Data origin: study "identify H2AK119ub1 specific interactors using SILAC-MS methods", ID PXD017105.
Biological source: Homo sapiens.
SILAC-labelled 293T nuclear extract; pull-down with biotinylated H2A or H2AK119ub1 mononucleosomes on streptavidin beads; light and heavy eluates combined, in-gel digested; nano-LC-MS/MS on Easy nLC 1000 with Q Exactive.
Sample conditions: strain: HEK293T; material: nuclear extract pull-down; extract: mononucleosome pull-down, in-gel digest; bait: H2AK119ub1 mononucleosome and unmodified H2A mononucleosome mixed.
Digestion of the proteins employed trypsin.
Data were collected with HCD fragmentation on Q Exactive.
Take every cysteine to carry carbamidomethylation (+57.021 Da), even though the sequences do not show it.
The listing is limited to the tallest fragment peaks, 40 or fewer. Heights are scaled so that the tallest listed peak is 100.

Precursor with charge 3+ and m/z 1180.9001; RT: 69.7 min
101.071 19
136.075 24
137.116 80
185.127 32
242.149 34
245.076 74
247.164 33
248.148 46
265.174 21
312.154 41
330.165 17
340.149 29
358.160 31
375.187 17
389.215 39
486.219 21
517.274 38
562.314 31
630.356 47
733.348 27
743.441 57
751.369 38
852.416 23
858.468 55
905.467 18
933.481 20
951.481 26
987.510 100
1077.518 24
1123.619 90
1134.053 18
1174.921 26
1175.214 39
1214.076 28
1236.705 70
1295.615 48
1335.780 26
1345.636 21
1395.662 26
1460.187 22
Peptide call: EDIQK[Label:13C(6)15N(2)]ETVYCLNDDDETEVLK[Label:13C(6)15N(2)]EDIIQGFR[Label:13C(6)15N(4)]
Estimated probability: 99%
Alternatives: none in contention
PTMs: a heavy SILAC label on K5, a heavy SILAC label on K21 and a heavy SILAC label on R29
Molecular formula: C132[13C]18H236N30[15N]8O57S
Calculated monoisotopic mass: 3539.6824 Da
Precursor error: -1.1 ppm
Intensity explained: 80%
Backbone bonds with an ion: 21 of 28
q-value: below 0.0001
From protein: X-ray repair cross-complementing protein 5 (XRCC5, P13010)
Position in protein: 287-315
Species: Homo sapiens
Observed mass: 3539.678 Da
Order not shown by the fragments: E1-D2, N12-D14, D15-E18, G27-F28
Peaks accounted for:
y8 987.510
y9 1123.619
b2 245.076
y10 1236.705
y6 743.441
y7 858.468
y21(2+) 1295.615
y5 630.356
y3 389.215
p-NH3(3+) 1175.214
y4 517.274
b6 751.369
int(IQ) 242.149
y1 185.127
b3 358.160
y9(2+) 562.314
b3-H2O 340.149
y20(2+) 1214.076
y23(2+) 1395.662
b8 951.481
y11 1335.780
Imm-Y 136.075
y18(2+) 1077.518
b7 852.416
y24(2+) 1460.187
b4 486.219
int(QK[Label:13C(6)15N(2)]) 265.174
b8-H2O 933.481
Imm-Q 101.071
y15(2+) 905.467
y19(2+) 1134.053
a3 330.165